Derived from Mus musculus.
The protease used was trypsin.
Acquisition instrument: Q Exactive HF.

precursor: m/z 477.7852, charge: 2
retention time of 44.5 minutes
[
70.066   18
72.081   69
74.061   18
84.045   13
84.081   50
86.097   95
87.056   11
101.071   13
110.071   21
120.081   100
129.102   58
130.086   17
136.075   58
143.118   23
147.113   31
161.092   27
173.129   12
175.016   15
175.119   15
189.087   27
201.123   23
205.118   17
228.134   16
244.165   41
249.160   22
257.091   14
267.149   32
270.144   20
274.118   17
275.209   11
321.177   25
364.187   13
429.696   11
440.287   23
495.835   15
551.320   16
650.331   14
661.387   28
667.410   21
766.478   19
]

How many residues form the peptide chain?
Number of residues: 9.

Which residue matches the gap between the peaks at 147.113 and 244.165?
Taking the difference yields 97.052, in agreement with proline (P), residue mass 97.053.

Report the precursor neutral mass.
Computed: 953.556 Da. Method: (m/z − 1.00728) × 2.

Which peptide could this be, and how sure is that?
- TSVVQPVPK	secure, 99%

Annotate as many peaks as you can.
72.08 imm. V, 129.10 y1-18, 84.08 imm. K-17, 244.17 y2, 147.11 y1, 161.09 a2, 189.09 b2, 440.29 y4, 667.41 y6, 270.14 b3-18, 766.48 y7, 74.06 a1, 70.07 imm. P, 130.09 y1-17, 551.32 y5-17, 101.07 imm. Q, 84.05 imm. Q-17

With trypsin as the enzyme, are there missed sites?
Count: 0.

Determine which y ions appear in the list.
y1, y2, y4, y6 and y7.

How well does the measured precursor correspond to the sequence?
The theoretical value, m/z 477.7846, yields a relative error of +1.3 ppm.